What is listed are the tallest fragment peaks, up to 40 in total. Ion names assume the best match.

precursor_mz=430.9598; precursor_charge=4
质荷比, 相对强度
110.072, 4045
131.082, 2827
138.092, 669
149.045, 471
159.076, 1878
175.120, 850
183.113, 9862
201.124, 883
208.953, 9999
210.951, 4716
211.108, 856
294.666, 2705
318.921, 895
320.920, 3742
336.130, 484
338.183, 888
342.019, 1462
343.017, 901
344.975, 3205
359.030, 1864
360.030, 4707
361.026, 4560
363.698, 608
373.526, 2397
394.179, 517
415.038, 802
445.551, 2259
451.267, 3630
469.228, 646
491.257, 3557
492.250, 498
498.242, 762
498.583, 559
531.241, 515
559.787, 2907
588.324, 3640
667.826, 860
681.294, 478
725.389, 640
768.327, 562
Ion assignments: y1 +R (175.12), y2 +Y (338.18), y3 +I (451.27), y4 +H (588.32), y4^2 (294.67), y5 +H (725.39), y8^2 +GAQ (491.26), y9^2 +H (559.79), y9^3 (373.53), y11^2 +SE (667.83), y11^3 (445.55), y12^3 +A (469.23), y13^3 +S (498.24), b2-18 (211.11), a2 (201.12), H immonium (110.07)
Candidates, best first:
1. EVSASEHGAQHHIYR (99%)
Molecular formula: C73H109N25O24 | Share of listed intensity explained: 36% | Backbone bonds with an ion: 10 of 14 | From protein: Transcriptional enhancer factor TEF-3 (TEAD4, Q15561) | Location: 416-430 | Protein's organism: Homo sapiens | Measured neutral mass: 1719.810 Da

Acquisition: Organism of origin: Homo sapiens. Acquired with HCD fragmentation.